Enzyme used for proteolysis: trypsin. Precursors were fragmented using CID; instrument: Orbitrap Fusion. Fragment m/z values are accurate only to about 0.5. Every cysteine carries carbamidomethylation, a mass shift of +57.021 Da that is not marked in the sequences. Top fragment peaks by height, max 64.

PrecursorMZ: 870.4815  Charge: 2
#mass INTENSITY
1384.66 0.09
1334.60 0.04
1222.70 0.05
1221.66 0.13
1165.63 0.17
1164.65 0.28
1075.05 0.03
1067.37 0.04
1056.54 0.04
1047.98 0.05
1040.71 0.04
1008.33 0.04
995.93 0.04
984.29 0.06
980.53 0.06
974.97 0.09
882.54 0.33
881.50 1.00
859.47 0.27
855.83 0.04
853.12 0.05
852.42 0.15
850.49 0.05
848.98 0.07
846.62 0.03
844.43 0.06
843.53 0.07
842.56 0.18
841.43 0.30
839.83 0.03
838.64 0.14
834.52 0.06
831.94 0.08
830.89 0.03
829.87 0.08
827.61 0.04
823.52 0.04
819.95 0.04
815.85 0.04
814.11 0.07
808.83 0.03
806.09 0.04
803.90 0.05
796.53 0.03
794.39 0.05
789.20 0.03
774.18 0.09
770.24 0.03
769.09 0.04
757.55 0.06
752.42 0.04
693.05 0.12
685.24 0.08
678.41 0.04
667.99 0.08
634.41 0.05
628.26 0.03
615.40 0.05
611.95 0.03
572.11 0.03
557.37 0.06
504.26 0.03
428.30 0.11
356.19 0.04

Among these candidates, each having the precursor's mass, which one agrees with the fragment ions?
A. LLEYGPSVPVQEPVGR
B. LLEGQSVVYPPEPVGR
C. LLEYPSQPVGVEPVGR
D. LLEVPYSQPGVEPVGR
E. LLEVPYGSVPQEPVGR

Option A. The matched b and y ions number 14 for A, 8 for B, 8 for C, 7 for D and 10 for E.

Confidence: secure, 99%
Ion assignments: {"y4": 428.30, "y5": 557.37, "y6": 685.24, "y8": 881.50, "y9": 980.53, "y11": 1164.65, "y12": 1221.66, "y13": 1384.66, "y13(2+)": 693.05, "y14(2+)": 757.55, "y15(2+)": 814.11, "b3": 356.19, "b8": 859.47, "b8-H2O": 841.43, "b8-H2O iso1": 842.56, "y8 iso1": 882.54, "y12 iso1": 1222.70}